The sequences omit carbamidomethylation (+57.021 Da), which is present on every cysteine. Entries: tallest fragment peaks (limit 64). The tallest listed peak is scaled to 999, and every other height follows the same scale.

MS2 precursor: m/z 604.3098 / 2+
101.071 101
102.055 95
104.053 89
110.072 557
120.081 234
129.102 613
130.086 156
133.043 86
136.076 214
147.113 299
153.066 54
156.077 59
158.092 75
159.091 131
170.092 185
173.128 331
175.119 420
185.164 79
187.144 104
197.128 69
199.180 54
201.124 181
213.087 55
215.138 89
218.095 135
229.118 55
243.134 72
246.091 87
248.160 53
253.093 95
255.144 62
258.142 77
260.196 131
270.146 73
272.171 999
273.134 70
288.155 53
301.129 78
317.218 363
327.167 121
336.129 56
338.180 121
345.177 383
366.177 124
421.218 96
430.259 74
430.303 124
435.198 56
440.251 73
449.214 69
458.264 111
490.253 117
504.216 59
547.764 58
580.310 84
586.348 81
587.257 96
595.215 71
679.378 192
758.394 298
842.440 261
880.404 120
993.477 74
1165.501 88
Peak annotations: 175.119: y1 +R, 338.180: y2 +Y, 580.310: y4 +LE, 679.378: y5 +V, 842.440: y6 +Y, 490.253: y7 2+ +H, 547.764: y8 2+ +D, 229.118: b2 +ID, 366.177: b3 +H, 158.092: y1-NH3, 449.214: y3-H2O, 201.124: a2, 102.055: imm. E, 110.072: imm. H, 136.076: imm. Y
Matches: {"IDHYVLEYR": "99%"}
Mods: none
Monoisotopic mass: 1206.6033 Da
Bonds covered: 7 of 8
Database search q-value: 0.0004
Protein match: Fibronectin type III and SPRY domain-containing protein 1 (FSD1, Q9BTV5)
Protein positions: 195-203
Organism: Homo sapiens

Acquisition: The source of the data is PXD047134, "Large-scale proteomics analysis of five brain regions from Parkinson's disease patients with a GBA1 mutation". The sample comes from Homo sapiens. Non-targeted proteomics of post-mortem brain tissue from Parkinson's disease patients with a GBA1 mutation, idiopathic Parkinson's disease patients and matched controls. The study asks how protein levels and pathways differ between these groups across five brain regions. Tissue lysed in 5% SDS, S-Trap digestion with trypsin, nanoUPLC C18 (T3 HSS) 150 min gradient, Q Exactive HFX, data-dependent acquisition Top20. The sample: material: brain tissue; clinical group: idiopathic Parkinson's disease. The digest was prepared with trypsin. Ions fragmented via HCD.